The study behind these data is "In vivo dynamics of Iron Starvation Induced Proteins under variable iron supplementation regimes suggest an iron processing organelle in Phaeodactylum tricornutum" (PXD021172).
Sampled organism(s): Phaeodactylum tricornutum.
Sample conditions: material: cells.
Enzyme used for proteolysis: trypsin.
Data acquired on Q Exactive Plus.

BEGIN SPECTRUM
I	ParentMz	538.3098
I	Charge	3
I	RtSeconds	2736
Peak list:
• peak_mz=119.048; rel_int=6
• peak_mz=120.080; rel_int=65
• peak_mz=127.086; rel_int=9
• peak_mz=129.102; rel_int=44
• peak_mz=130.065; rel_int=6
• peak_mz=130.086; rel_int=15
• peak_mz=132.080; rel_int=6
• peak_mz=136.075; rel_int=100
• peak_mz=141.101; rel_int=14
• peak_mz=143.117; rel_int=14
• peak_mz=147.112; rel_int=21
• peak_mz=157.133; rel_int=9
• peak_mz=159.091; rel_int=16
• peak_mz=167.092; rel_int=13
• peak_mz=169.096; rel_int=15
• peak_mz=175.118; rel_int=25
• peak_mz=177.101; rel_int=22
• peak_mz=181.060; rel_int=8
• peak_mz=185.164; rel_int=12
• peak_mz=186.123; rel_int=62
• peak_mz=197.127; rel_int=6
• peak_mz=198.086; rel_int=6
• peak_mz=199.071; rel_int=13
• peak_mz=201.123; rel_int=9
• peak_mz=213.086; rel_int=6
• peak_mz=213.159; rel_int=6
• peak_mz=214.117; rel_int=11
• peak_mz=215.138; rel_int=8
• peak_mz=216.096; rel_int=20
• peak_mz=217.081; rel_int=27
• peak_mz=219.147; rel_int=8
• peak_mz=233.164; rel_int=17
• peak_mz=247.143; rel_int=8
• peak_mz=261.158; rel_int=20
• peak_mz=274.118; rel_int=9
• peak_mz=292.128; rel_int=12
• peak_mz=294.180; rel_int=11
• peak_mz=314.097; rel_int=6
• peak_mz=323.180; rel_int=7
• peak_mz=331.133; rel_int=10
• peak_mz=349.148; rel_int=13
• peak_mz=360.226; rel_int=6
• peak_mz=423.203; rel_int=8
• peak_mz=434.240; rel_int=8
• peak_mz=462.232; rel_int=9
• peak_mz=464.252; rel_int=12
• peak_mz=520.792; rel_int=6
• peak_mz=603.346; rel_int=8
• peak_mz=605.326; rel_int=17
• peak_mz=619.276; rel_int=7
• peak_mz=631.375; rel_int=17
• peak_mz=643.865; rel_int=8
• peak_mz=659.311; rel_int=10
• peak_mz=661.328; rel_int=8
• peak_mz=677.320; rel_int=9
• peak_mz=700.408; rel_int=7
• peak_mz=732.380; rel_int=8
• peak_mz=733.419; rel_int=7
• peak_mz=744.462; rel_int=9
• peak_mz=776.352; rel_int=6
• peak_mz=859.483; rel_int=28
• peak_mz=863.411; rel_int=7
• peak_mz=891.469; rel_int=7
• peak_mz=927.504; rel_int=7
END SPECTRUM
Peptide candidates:
1) NVLFVIH(cam)KPDVFK, 90%
Calculated mass: 1611.9137 Da
Bond coverage: 9 of 12
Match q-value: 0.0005
Stretches of unproven order: N1-V2, F4-V5, P9-D10
Explained peaks: imm(F) 120.080 | y1-H2O 129.102 | y1-NH3 130.086 | y1 147.112 | a2 186.123 | y3^2 197.127 | b2 214.117 | y2 294.180 | internal VLF 360.226 | y7^2 464.252 | y8^2 520.792 | y5 605.326 | y10^2 643.865 | y11^2 700.408 | y6 733.419 | y7 927.504